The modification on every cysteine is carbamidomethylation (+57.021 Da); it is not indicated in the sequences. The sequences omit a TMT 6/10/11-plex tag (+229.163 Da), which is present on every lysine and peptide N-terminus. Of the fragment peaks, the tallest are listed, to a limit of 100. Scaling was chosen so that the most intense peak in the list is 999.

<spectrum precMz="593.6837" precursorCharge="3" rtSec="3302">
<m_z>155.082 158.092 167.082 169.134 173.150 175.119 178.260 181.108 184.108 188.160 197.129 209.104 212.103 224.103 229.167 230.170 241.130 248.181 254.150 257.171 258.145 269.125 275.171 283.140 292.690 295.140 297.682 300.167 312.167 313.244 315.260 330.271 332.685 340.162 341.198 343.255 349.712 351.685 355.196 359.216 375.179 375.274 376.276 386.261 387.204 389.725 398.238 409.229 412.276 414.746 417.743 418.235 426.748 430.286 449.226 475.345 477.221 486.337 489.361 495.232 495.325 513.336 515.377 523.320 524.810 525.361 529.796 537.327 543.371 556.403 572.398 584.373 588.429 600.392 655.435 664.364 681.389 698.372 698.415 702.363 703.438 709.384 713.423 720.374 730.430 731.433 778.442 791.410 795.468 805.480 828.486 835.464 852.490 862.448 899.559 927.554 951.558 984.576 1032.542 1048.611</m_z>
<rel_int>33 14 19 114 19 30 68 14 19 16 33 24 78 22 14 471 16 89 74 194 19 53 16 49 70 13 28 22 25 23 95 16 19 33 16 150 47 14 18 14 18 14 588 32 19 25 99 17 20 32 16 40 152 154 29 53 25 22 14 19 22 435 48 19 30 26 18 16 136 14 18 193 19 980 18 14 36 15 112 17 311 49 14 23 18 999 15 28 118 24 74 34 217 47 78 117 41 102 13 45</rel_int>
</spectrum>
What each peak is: 376.276 -> y1 +K, 513.336 -> y2 +H, 257.171 -> y2^2, 584.373 -> y3 +A, 292.690 -> y3^2, 698.415 -> y4 +N, 349.712 -> y4^2, 795.468 -> y5 +P, 398.238 -> y5^2, 852.490 -> y6 +G, 426.748 -> y6^2, 951.558 -> y7 +V, 1048.611 -> y8 +P, 524.810 -> y8^2, 343.255 -> b1 +I, 430.286 -> b2 +S, 543.371 -> b3 +L, 600.392 -> b4 +G, 731.433 -> b5 +M, 828.486 -> b6 +P, 927.554 -> b7 +V, 984.576 -> b8 +G, 495.325 -> y2-H2O, 681.389 -> y4-NH3, 341.198 -> y4-NH3^2, 778.442 -> y5-NH3, 389.725 -> y5-NH3^2, 835.464 -> y6-NH3, 418.235 -> y6-NH3^2, 412.276 -> b2-H2O, 525.361 -> b3-H2O, 713.423 -> b5-H2O, 315.260 -> a1, 515.377 -> a3, 572.398 -> a4, 703.438 -> a5, 899.559 -> a7, 155.082 -> int. GP, 169.134 -> int. PV-CO, 181.108 -> int. AH-CO, 184.108 -> int. PN-CO, 197.129 -> int. PV, 209.104 -> int. AH, 212.103 -> int. PN, 254.150 -> int. PVG, 258.145 -> int. SLG, 269.125 -> int. GPN, 283.140 -> int. PNA, 340.162 -> int. GPNA, 230.170 -> intact tag
Proposed peptide: ISLGMPVGPNAHK (almost certain)
Theoretical neutral mass: 1778.0279 Da
Error: +0.8 ppm
Intensity explained: 85%
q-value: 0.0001
Neutral mass: 1778.029 Da
Residues whose order the peaks leave open: none

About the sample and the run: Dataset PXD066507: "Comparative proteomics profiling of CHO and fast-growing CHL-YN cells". Sample organism: Cricetulus griseus. Sample details: tmt channels: CHO-K1-IgG cells, CHL-YN-IgG cells, lung tissue (triplicates); fraction: 24. Proteolysis was carried out with trypsin. Measured on Orbitrap Fusion Lumos (HCD).